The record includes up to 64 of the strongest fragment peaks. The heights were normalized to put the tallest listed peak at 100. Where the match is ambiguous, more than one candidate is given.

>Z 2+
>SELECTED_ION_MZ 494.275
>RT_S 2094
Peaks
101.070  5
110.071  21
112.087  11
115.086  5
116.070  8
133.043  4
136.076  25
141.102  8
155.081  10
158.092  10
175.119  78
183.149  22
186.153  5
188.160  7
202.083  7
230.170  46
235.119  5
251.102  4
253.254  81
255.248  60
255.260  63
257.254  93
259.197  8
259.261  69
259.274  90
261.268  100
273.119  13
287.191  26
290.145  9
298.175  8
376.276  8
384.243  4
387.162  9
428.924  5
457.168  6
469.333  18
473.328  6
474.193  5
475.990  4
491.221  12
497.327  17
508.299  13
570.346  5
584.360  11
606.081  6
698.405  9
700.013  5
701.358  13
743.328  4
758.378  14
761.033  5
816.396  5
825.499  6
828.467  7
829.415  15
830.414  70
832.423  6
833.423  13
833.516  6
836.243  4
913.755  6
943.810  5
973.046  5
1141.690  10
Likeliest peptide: (tmt)-GPISNDR
Reliability: 98%
Mods: a TMT 6/10/11-plex tag on the N-terminus | Molecular formula: C38[13C]4H71N12[15N]O14 | Intensity explained: 24% | Bonds covered: 6 of 6 | From protein: RNA-binding protein 4 (MGAL_10B054948, A0A8B6F942) | Protein positions: 114-120 | Taxon: Mytilus galloprovincialis | Measured neutral mass: 986.535 Da | Order not shown by the fragments: none
Fragment matches: y1 175.119, y2 290.145, y4 491.221, y6 701.358, b1 287.191, b2 384.243, b3 497.327, b4 584.360, b5 698.405, y1-17 158.092, y2-17 273.119, y3-17 387.162, y4-17 474.193, a1 259.197, a3 469.333, imm(R-17) 112.087, cleaved tag 230.170

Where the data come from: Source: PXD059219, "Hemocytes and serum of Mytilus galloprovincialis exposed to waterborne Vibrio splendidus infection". In terms of species, the sample is from Mytilus galloprovincialis. Sample conditions: run type: fraction series; material: hemocytes; tmt mix: 5 control and 5 Vibrio splendidus infected pools; fraction: high pH fraction 3. Proteins were cut into peptides with trypsin. Data were collected on LTQ Orbitrap Elite.